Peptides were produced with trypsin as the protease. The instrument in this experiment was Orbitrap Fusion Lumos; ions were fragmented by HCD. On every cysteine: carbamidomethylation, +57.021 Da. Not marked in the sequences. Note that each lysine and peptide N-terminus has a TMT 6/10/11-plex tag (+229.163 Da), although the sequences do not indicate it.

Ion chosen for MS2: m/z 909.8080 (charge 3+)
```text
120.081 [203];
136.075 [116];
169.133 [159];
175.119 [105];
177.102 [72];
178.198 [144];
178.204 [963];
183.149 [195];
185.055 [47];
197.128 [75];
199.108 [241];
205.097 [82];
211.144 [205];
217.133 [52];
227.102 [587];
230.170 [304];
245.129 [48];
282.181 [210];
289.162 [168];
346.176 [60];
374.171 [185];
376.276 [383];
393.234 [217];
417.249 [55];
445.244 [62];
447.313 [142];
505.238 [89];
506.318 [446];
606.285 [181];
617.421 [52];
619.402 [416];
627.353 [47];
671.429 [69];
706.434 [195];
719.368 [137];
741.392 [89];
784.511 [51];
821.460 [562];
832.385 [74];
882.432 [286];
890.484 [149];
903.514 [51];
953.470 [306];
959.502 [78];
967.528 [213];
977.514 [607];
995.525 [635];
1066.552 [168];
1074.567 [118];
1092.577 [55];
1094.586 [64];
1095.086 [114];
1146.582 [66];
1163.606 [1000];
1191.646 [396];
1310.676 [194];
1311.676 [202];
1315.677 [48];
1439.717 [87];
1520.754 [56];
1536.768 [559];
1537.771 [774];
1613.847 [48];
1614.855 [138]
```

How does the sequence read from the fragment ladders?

Precursor m/z 909.8080 at 3+ works out to 2726.402 Da neutral mass.

In the y series, reading runs from the C-terminus and begins at water plus a proton (19.018):
y1 175.119: +156.101 = R
y2 289.162: +114.043 = N
y4 505.238: +216.076 = tentatively D + T, or E + S, order unknown
y5 606.285: +101.047 = T
y6 719.368: +113.083 = L/I
y7 882.432: +163.064 = Y
y8 953.470: +71.038 = A
y9 1066.552: +113.082 = L/I
y10 1163.606: +97.054 = P
y11 1310.676: +147.070 = F
y12 1439.717: +129.041 = E
y13 1536.768: +97.051 = P
What is left from the last y ion to MH+: 1190.64 = a stretch that the mass alone does not identify

Series: b; read from: N-terminus; start: a proton (1.007):
b1 393.234: +392.227 = Y with the terminal +229.16
b2 506.318: +113.084 = L/I
b3 619.402: +113.084 = L/I
b4 706.434: +87.032 = S
b5 821.460: +115.026 = D
b7 995.525: +174.065 = maybe S + S
b8 1092.577: +97.052 = P
b9 1191.646: +99.069 = V

Together the steps give YLLSD<174.065>PVPEFPLAYLT<216.076>NR, with each open stretch written as its mass. Read L as L or I.

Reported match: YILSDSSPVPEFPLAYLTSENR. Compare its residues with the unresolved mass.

- SS: calculated 174.064, observed 174.065
- SE: calculated 216.075, observed 216.076
The peptide's calculated mass is 2726.401 Da.

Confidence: 99%
Assigned peaks: 120.081 = immonium F | 136.075 = immonium Y | 169.133 = int PV-CO | 175.119 = y1 | 183.149 = int PL-CO | 197.128 = int PV | 199.108 = int PE-CO | 211.144 = int PL | 217.133 = int FP-CO | 227.102 = int PE | 230.170 = intact tag | 245.129 = int FP | 282.181 = int PLA | 289.162 = y2 | 374.171 = int PEF | 393.234 = b1 | 445.244 = int PLAY | 505.238 = y4 | 506.318 = b2 | 606.285 = y5 | 619.402 = b3 | 706.434 = b4 | 719.368 = y6 | 821.460 = b5 | 882.432 = y7 | 890.484 = b6-H2O | 953.470 = y8 | 967.528 = a7 | 977.514 = b7-H2O | 995.525 = b7 | 1066.552 = y9 | 1074.567 = b8-H2O | 1092.577 = b8 | 1146.582 = y10-NH3 | 1163.606 = y10 | 1191.646 = b9 | 1310.676 = y11 | 1311.676 = y11 iso1 | 1439.717 = y12 | 1536.768 = y13 | 1537.771 = y13 iso1